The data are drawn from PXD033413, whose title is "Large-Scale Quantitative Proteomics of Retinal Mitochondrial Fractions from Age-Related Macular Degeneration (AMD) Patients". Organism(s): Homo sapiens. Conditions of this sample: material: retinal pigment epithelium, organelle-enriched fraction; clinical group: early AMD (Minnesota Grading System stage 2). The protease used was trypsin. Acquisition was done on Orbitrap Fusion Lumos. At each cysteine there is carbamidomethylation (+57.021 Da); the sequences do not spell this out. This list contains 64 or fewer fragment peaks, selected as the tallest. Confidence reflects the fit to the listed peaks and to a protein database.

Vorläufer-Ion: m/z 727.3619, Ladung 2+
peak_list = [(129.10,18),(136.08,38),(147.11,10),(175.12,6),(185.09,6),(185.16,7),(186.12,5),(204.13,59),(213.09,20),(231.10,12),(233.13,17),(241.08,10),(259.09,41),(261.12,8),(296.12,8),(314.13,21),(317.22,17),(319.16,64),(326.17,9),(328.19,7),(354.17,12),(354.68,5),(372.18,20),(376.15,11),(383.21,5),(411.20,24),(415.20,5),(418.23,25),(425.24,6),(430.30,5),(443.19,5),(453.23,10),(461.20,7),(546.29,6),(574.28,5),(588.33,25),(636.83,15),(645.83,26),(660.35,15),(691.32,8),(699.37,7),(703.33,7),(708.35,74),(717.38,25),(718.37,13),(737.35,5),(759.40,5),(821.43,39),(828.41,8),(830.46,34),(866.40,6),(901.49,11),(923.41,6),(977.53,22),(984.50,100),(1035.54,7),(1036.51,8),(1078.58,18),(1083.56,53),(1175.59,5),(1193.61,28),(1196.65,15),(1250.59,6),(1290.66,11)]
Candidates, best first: {"YPDTFLEGIVN(deam)GK": "99%"}
Calculated monoisotopic mass: 1452.7137 Da
Intensity explained: 50%
Backbone bonds with an ion: 12 of 12
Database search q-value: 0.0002
Protein match: BTB/POZ domain-containing protein KCTD4 (KCTD4, Q8WVF5)
Position in protein: 54-66
Measured neutral mass: 1452.709 Da
Order not fixed by the main ion series: none
Ions assigned:
* 147.11 = y1
* 204.13 = y2
* 319.16 = y3
* 418.23 = y4
* 588.33 = y6
* 717.38 = y7
* 830.46 = y8
* 977.53 = y9
* 1078.58 = y10
* 1193.61 = y11
* 1290.66 = y12
* 645.83 = y12 2+
* 261.12 = b2
* 376.15 = b3
* 737.35 = b6
* 866.40 = b7
* 923.41 = b8
* 1250.59 = b11
* 129.10 = y1-H2O
* 186.12 = y2-H2O
* 699.37 = y7-H2O
* 1175.59 = y11-H2O
* 636.83 = y12-H2O 2+
* 233.13 = a2
* 185.09 = internal PD-CO
* 213.09 = internal PD
* 296.12 = internal PDT-H2O
* 314.13 = internal PDT
* 328.19 = internal IVN(deam)
* 461.20 = internal PDTF
* 703.33 = internal PDTFLE
* 136.08 = immonium Y